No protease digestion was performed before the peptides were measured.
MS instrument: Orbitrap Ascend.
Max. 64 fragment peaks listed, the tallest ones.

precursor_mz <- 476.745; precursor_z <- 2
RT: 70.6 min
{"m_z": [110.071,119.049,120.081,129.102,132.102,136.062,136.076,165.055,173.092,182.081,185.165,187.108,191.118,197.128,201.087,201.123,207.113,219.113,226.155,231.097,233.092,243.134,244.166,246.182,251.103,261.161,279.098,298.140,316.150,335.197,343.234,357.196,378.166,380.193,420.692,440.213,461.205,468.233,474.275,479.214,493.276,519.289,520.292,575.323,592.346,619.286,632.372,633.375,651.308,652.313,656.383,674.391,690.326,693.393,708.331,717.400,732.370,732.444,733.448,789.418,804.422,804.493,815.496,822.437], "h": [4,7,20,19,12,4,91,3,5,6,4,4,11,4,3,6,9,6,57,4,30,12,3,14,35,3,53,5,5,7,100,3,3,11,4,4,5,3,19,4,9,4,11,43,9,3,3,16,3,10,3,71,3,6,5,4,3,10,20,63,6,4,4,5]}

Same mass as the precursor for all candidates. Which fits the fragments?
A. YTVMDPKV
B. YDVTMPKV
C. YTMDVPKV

Answer B: YDVTMPKV.

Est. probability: 99%
Peaks accounted for: y3 at 343.23, imm. Y at 136.08, y6 at 674.39, y7 at 789.42, int(PK) at 226.16, b2 at 279.10, y5 at 575.32, a2 at 251.10, y4 at 474.28, y2 at 246.18, int(VT) at 201.12, int(DVT-18) at 298.14, b4-18 at 461.21, int(DVT) at 316.15, b4 at 479.21, y6-18 at 656.38, int(MPK) at 357.20, b3 at 378.17, prec-17^2 at 468.23